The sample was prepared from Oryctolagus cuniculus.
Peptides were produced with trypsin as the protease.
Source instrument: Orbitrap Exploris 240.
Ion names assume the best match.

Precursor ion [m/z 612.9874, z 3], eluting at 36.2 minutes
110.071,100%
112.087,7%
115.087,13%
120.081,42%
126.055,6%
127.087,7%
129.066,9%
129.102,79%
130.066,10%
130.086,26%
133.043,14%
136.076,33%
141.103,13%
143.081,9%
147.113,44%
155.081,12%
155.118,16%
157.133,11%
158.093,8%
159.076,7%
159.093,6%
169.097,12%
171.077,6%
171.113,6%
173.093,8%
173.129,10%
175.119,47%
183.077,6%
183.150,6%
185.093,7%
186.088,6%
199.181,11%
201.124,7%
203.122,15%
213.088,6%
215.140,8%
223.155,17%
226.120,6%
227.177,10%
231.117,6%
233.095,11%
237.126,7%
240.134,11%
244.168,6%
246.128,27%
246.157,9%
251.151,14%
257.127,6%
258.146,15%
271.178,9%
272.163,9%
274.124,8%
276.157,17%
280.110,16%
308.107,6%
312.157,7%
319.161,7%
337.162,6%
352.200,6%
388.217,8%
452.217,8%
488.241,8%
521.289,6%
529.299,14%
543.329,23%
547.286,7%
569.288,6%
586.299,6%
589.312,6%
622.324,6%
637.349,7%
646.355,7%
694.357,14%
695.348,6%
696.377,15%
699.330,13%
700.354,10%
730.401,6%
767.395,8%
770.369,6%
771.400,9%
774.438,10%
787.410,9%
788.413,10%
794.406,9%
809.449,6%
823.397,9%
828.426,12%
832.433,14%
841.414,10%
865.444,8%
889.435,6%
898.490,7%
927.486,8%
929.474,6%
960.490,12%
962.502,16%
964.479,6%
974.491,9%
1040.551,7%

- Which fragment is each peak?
  110.071 H immonium | 129.102 y1-H2O | 130.086 y1-NH3 | 133.043 a1 | 147.113 y1 | 240.134 internal-AVS-H2O | 246.128 a2 | 258.146 internal-AVS | 274.124 b2 | 352.200 internal-LHT | 388.217 y4-CH4SO | 452.217 y4 | 622.324 y6 | 637.349 b5 | 794.406 y8 | 865.444 y9 | 962.502 y10

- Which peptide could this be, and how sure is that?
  {"C(cam)IIHLHTPATAAVSAM(ox)K": 0.99}

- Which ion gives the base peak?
  The ion at m/z 110.071 is H immonium, corresponding to the immonium ion of histidine.

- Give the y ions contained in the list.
  y1, y4, y6, y8, y9 and y10.

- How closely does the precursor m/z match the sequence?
  Using the theoretical m/z of 612.9868, one obtains an error of +1.0 ppm.

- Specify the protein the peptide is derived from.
  Adducin 2 (ADD2, G1T7F5), residues 224 to 240.